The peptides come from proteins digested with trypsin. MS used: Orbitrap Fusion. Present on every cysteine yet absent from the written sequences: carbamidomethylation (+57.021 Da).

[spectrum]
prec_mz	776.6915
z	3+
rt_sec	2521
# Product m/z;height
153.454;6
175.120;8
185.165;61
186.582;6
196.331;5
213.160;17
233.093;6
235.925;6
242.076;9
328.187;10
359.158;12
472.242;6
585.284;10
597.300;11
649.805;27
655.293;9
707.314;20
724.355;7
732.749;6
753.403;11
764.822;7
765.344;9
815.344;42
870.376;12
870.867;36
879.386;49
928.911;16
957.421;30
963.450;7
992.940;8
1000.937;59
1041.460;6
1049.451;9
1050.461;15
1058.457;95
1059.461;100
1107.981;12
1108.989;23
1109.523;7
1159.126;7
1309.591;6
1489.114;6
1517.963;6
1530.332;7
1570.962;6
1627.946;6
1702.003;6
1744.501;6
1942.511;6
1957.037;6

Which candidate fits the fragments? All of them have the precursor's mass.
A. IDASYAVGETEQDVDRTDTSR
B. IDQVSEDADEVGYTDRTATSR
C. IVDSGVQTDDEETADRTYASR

C
The counts of b and y ions that match are 3 for A, 3 for B and 17 for C.

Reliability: 0.99
Marked peaks: 175.120 is y1; 185.165 is a2; 213.160 is b2; 328.187 is b3; 359.158 is int VDSG; 472.242 is b5; 585.284 is y10^2+; 597.300 is y5; 649.805 is y11^2+; 707.314 is y12^2+; 753.403 is y6; 764.822 is y13^2+; 815.344 is y14^2+; 870.376 is y15-18^2+; 870.867 is y15-17^2+; 879.386 is y15^2+; 928.911 is y16^2+; 957.421 is y17^2+; 1000.937 is y18^2+; 1049.451 is y19-18^2+; 1058.457 is y19^2+; 1107.981 is y20^2+